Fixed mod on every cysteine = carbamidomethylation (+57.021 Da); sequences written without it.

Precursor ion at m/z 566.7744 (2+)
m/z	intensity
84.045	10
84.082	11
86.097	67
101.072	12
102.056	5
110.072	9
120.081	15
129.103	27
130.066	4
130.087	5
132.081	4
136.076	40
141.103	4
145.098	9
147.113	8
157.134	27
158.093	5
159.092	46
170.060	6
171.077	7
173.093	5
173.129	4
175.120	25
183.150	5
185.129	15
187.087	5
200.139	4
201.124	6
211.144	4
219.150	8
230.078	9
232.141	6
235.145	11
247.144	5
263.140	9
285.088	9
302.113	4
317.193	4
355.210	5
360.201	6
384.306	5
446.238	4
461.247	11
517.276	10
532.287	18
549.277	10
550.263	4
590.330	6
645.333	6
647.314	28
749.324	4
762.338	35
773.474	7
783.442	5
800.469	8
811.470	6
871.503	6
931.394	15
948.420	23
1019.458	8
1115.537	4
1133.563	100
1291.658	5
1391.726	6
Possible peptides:
- LAWDDATQGR - 99%
PTMs: none
Molecular formula: C48H73N15O17
Calculated monoisotopic mass: 1131.5309 Da
Backbone bonds with an ion: 9 of 9
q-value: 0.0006
Protein: Cytochrome P450 (SMACR_07502, A0A8S8ZDS4)
Protein positions: 195-204
Protein's organism: Sordaria macrospora
Stretches of unproven order: none
Fragment ions:
84.045	10	imm Q-NH3
84.082	11	none
86.097	67	imm L/I
101.072	12	imm Q
102.056	5	none
110.072	9	none
120.081	15	none
129.103	27	none
130.066	4	none
130.087	5	none
132.081	4	none
136.076	40	none
141.103	4	none
145.098	9	int. AT-CO
147.113	8	none
157.134	27	a2
158.093	5	y1-NH3
159.092	46	imm W
170.060	6	none
171.077	7	none
173.093	5	int. AT
173.129	4	none
175.120	25	y1
183.150	5	none
185.129	15	b2
187.087	5	none
200.139	4	none
201.124	6	none
211.144	4	none
219.150	8	none
230.078	9	none
232.141	6	y2
235.145	11	none
247.144	5	none
263.140	9	none
285.088	9	none
302.113	4	int. WD
317.193	4	none
355.210	5	none
360.201	6	y3
384.306	5	none
446.238	4	none
461.247	11	y4
517.276	10	none
532.287	18	y5
549.277	10	none
550.263	4	none
590.330	6	none
645.333	6	none
647.314	28	y6
749.324	4	none
762.338	35	y7
773.474	7	none
783.442	5	none
800.469	8	none
811.470	6	none
871.503	6	none
931.394	15	y8-NH3
948.420	23	y8
1019.458	8	y9
1115.537	4	none
1133.563	100	none
1291.658	5	none
1391.726	6	none

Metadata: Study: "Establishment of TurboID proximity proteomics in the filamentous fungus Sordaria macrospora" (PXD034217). Sample origin: Sordaria macrospora. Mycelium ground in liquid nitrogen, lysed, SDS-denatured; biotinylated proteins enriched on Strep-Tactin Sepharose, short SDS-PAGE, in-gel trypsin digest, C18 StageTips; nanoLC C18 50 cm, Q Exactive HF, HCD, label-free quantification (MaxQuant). Proteins were proteolysed with trypsin. Mass spectrometer: Q Exactive HF. Fragments with a clear isotope pattern were recalculated as singly charged ions.